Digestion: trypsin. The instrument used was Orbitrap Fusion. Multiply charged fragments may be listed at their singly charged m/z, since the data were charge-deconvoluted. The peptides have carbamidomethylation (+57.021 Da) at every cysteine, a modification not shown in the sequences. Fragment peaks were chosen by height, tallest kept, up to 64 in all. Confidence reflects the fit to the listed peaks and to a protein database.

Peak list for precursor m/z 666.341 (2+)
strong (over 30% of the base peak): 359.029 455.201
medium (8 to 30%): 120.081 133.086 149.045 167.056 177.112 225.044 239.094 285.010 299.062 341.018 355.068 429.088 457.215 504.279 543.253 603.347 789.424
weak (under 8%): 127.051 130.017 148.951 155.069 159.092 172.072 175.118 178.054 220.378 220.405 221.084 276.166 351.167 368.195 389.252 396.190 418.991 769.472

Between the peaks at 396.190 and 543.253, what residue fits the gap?
Measured gap 147.063 versus residue mass 147.068: a match to phenylalanine (F).

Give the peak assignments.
{"175.118": "y1 +R", "276.166": "y2 +T", "389.252": "y3 +L", "504.279": "y4 +D", "603.347": "y5 +V", "789.424": "y6 +W", "396.190": "b4", "543.253": "b5 +F", "368.195": "a4", "120.081": "immonium F", "159.092": "immonium W"}

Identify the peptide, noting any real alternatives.
[Gln->pyro-Glu]-QLGNFWVDLTR
Posterior probability: 99%

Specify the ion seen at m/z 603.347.
Peak m/z 603.347 -> y5: the last 5 residues (VDLTR), charge 1+.